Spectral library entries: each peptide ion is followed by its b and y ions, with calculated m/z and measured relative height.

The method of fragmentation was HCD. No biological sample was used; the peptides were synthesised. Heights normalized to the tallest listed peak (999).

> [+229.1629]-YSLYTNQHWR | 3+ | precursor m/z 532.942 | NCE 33
mz[175.119]=210 (y1); mz[249.632]=140 (y3^2); mz[313.662]=20 (y4^2); mz[361.198]=400 (y2); mz[370.683]=80 (y5^2); mz[393.234]=110 (b1);
mz[421.207]=170 (y6^2); mz[480.266]=430 (b2); mz[498.257]=420 (y3); mz[502.738]=40 (y7^2); mz[593.350]=999 (b3); mz[602.797]=10 (y9^2);
mz[618.814]=40 (b8^2); mz[626.316]=220 (y4); mz[711.854]=10 (b9^2); mz[740.359]=310 (y5); mz[756.413]=420 (b4); mz[841.406]=280 (y6);
mz[857.461]=130 (b5); mz[971.504]=80 (b6); mz[1004.470]=50 (y7); mz[1099.562]=70 (b7)

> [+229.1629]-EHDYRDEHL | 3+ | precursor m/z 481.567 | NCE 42
mz[132.102]=100 (y1); mz[248.639]=160 (b2^2); mz[269.161]=120 (y2); mz[306.153]=160 (b3^2); mz[359.213]=470 (b1); mz[387.685]=20 (b4^2);
mz[416.701]=90 (y6^2); mz[465.735]=60 (b5^2); mz[496.272]=220 (b2); mz[523.249]=370 (b6^2); mz[587.770]=180 (b7^2); mz[611.299]=999 (b3);
mz[656.299]=30 (b8^2); mz[774.362]=40 (b4); mz[832.395]=40 (y6); mz[947.422]=20 (y7)

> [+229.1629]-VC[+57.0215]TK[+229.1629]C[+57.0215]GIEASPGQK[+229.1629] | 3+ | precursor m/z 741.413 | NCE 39
mz[329.239]=270 (b1); mz[329.708]=90 (y4^2); mz[373.224]=30 (y5^2); mz[376.276]=410 (y1); mz[474.291]=90 (b4^2); mz[489.269]=110 (b2);
mz[554.306]=120 (b5^2); mz[561.356]=240 (y3); mz[582.817]=330 (b6^2); mz[590.317]=50 (b3); mz[639.359]=300 (b7^2); mz[658.409]=999 (y4);
mz[703.880]=709 (b8^2); mz[739.399]=340 (b9^2); mz[745.441]=290 (y5); mz[782.915]=350 (b10^2); mz[816.478]=210 (y6); mz[816.961]=50 (y11^2);
mz[859.952]=40 (b12^2); mz[867.485]=50 (y12^2); mz[923.981]=30 (b13^2); mz[945.520]=130 (y7); mz[947.500]=150 (y13^2); mz[1058.604]=30 (y8);
mz[1115.626]=50 (y9); mz[1164.627]=30 (b6); mz[1275.656]=30 (y10); mz[1406.754]=50 (b8); mz[1477.791]=40 (b9); mz[1564.823]=30 (b10)

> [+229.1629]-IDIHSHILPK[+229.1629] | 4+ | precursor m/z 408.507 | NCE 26
mz[237.168]=440 (y2^2); mz[293.710]=10 (y3^2); mz[311.510]=30 (b6^3); mz[343.254]=20 (b1); mz[354.716]=20 (b4^2); mz[376.276]=200 (y1);
mz[391.915]=10 (y8^3); mz[398.232]=20 (b5^2); mz[466.761]=719 (b6^2); mz[473.328]=999 (y2); mz[523.303]=370 (b7^2); mz[571.365]=20 (b3);
mz[579.845]=50 (b8^2); mz[586.413]=10 (y3); mz[708.424]=50 (b4); mz[795.456]=90 (b5)

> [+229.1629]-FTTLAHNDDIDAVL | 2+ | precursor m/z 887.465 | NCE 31
mz[231.170]=10 (y2); mz[377.239]=20 (b1); mz[478.286]=20 (b2); mz[507.782]=130 (b7^2); mz[565.296]=170 (b8^2); mz[579.334]=40 (b3);
mz[622.809]=729 (b9^2); mz[679.351]=200 (b10^2); mz[692.418]=120 (b4); mz[736.865]=999 (b11^2); mz[763.455]=250 (b5); mz[772.383]=619 (b12^2);
mz[821.917]=100 (b13^2); mz[900.514]=80 (b6); mz[1014.557]=10 (b7); mz[1244.611]=10 (b9)

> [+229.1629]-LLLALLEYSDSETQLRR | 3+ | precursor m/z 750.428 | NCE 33
mz[175.119]=250 (y1); mz[331.220]=20 (y2); mz[337.209]=220 (y5^2); mz[343.254]=200 (b1); mz[401.730]=20 (y6^2); mz[444.304]=20 (y3);
mz[445.246]=999 (y7^2); mz[456.338]=120 (b2); mz[502.760]=30 (y8^2); mz[546.276]=40 (y9^2); mz[569.422]=120 (b3); mz[572.363]=10 (y4);
mz[627.807]=280 (y10^2); mz[640.460]=290 (b4); mz[673.410]=20 (y5); mz[692.329]=30 (y11^2); mz[748.871]=40 (y12^2); mz[753.544]=410 (b5);
mz[805.413]=60 (y13^2); mz[840.931]=80 (y14^2); mz[866.628]=120 (b6); mz[889.485]=50 (y7); mz[897.473]=100 (y15^2); mz[954.015]=140 (y16^2);
mz[995.670]=160 (b7); mz[1004.512]=20 (y8); mz[1038.083]=100 (b16^2); mz[1360.792]=60 (b10)

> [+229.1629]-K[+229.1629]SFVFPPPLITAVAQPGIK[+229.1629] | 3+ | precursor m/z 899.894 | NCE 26
mz[322.221]=42 (y4^2); mz[376.276]=125 (y1); mz[534.336]=166 (b5^2); mz[582.863]=166 (b6^2); mz[643.434]=999 (y4); mz[736.458]=250 (b9^2);
mz[767.482]=42 (y13^2); mz[771.493]=166 (y5); mz[793.000]=333 (b10^2); mz[816.008]=291 (y14^2); mz[842.530]=291 (y6); mz[843.523]=333 (b11^2);
mz[879.042]=375 (b12^2); mz[920.597]=42 (b4); mz[928.576]=416 (b13^2); mz[941.598]=125 (y7); mz[964.095]=250 (b14^2); mz[1012.635]=42 (y8);
mz[1028.124]=291 (b15^2); mz[1067.665]=333 (b5); mz[1113.683]=83 (y9)

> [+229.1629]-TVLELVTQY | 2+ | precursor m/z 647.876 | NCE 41
mz[182.081]=40 (y1); mz[310.140]=10 (y2); mz[331.218]=80 (b1); mz[430.286]=170 (b2); mz[543.370]=230 (b3); mz[672.413]=999 (b4);
mz[785.497]=440 (b5); mz[884.565]=60 (b6)

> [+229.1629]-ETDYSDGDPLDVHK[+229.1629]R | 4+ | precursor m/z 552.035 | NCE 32
mz[175.119]=10 (y1); mz[359.213]=20 (b1); mz[365.228]=100 (y7^3); mz[384.756]=90 (y4^2); mz[442.269]=60 (y5^2); mz[460.260]=20 (b2);
mz[498.811]=60 (y6^2); mz[547.338]=999 (y7^2); mz[575.287]=529 (b3); mz[604.851]=60 (y8^2); mz[633.362]=240 (y9^2); mz[690.875]=240 (y10^2);
mz[734.391]=150 (y11^2); mz[738.351]=220 (b4); mz[825.383]=70 (b5); mz[940.410]=20 (b6); mz[1112.458]=30 (b8)